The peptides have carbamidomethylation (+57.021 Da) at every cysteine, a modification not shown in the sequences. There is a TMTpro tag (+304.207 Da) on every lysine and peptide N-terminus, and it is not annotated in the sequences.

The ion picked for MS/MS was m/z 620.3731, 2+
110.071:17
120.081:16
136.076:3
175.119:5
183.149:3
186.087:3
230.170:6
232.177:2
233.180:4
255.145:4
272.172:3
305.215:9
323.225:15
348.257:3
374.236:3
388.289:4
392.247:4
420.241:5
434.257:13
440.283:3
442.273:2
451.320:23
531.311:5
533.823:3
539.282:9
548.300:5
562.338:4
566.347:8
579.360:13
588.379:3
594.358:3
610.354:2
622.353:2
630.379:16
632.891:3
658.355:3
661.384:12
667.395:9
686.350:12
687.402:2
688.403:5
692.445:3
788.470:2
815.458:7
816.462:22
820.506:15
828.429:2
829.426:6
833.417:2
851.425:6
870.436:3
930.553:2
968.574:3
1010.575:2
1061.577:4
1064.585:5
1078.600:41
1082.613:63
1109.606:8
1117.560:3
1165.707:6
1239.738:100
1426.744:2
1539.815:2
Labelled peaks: 175.119 [y1] | 272.172 [y2] | 579.360 [y5] | 692.445 [y6] | 820.506 [y7] | 420.241 [b1] | 548.300 [b2] | 661.384 [b3] | 968.574 [b6] | 255.145 [y2-NH3] | 562.338 [y5-NH3] | 392.247 [a1] | 1239.738 [p] | 305.215 [intact tag]
Proposed peptide: DQLPPLPR (strong)
Molecular formula: C50[13C]7H95N13[15N]2O15
Theoretical neutral mass: 1238.7308 Da
Mass error: +0.7 ppm
Bond coverage: 5 of 7
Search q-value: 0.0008
Source protein: Growth arrest-specific 2 like 1 (Predicted), isoform CRA_b (Gas2l1, A6IKK5)
Measured neutral mass: 1238.732 Da
Residues the ladder does not order: P4-L6

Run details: Origin (species): Rattus norvegicus. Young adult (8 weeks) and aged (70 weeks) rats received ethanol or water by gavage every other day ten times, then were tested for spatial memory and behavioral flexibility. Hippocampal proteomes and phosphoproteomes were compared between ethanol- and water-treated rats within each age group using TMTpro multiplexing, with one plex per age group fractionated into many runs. Sample details: material: hippocampus; time: aged (70 weeks old at start); tmt mix: ethanol gavage and water gavage rats; fraction: 23. Digestion was done with trypsin. What were the spectra measured on? Q Exactive HF.